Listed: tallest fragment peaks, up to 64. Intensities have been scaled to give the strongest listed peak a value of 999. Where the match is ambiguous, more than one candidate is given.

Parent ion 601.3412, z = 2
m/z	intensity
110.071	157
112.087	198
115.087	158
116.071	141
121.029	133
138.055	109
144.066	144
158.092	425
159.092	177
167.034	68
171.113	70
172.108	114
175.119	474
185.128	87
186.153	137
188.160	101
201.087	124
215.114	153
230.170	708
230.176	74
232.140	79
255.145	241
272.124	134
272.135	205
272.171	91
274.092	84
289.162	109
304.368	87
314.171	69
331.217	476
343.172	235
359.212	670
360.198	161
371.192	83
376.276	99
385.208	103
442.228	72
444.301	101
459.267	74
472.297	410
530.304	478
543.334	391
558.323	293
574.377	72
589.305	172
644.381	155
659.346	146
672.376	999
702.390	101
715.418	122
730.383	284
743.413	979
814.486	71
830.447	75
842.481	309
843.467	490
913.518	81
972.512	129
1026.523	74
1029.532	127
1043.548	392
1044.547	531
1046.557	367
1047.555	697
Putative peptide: [TMT6plex]-ELAEAVAGGR
How sure: near certain, 99%
Lower-ranked matches: none
Theoretical neutral mass: 1200.6665 Da; Protein: SUMO-activating enzyme subunit 2 (UBA2, Q9UBT2); Protein positions: 10-19; Taxon: Homo sapiens; Neutral mass: 1200.668 Da; Order not shown by the fragments: none
Matched peaks: 672.376 = b4, 743.413 = b5, 230.170 = intact tag, 359.212 = b1, 843.467 = y9, 530.304 = y6, 331.217 = a1, 175.119 = y1, 158.092 = y1-NH3, 472.297 = b2, 543.334 = b3, 842.481 = b6, 730.383 = y8, 343.172 = y4-NH3, 272.135 = y3-NH3, 112.087 = R-NH3 immonium, 360.198 = y4, 644.381 = a4, 215.114 = y2-NH3, 659.346 = y7, 272.124 = int AEA, 201.087 = int AE, 715.418 = a5, 289.162 = y3, 385.208 = int LAEA, 444.301 = a2, 185.128 = int LA, 371.192 = int AEAV, 913.518 = b7, 232.140 = y2, 459.267 = y5, 814.486 = a6, 171.113 = int AV, 314.171 = int LAE

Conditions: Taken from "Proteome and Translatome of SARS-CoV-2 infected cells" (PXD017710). The sample analysed here came from Homo sapiens. Peptides were generated by digestion with trypsin. For these measurements the instrument was Q Exactive HF and fragmentation was done by HCD.